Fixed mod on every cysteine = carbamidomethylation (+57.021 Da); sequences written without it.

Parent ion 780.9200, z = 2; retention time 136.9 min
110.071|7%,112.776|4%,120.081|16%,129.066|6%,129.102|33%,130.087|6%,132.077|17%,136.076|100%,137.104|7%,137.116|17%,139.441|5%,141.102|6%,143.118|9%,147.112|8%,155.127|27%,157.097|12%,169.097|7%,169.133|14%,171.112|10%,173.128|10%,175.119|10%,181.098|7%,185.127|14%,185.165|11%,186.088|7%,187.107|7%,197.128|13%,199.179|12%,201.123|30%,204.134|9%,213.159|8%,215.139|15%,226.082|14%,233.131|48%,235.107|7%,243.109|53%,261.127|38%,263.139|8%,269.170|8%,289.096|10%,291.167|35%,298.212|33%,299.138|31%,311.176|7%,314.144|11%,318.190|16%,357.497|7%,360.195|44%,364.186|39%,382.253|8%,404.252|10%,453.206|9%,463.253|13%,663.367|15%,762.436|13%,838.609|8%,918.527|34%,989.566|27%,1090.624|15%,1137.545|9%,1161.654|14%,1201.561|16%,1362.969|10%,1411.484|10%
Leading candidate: GVNQATAGVVASTISGK at M+1
Probability: 60%
Runners-up: GVN(+0.98)QATAGVVASTISGK - 20%; GVNQ(+0.98)ATAGVVASTISGK - 5%
Source protein: Huntingtin-interacting protein 1 (HIP1, O00291) | Protein's organism: Homo sapiens | Precursor neutral mass: 1559.825 Da (M+1 peak)
Fragment ions (first sequence):
y1 +K: 147.11
y2 +G: 204.13
y3 +S: 291.17
y4 +I: 404.25
y7 +AST: 663.37
y8 +V: 762.44
y10 +GV: 918.53
y11 +A: 989.57
y12 +T: 1090.62
y13 +A: 1161.65
b2 +GV: 157.10
y1-NH3: 130.09
y2-NH3: 187.11
b5-NH3: 453.21
a2: 129.10
NQA internal: 314.14

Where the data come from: The origin of the sample is Homo sapiens. Conditions of this sample: method: SILAC spike-in standard, Q Exactive LC-MS/MS. The sample was digested using trypsin. Fragmentation by HCD.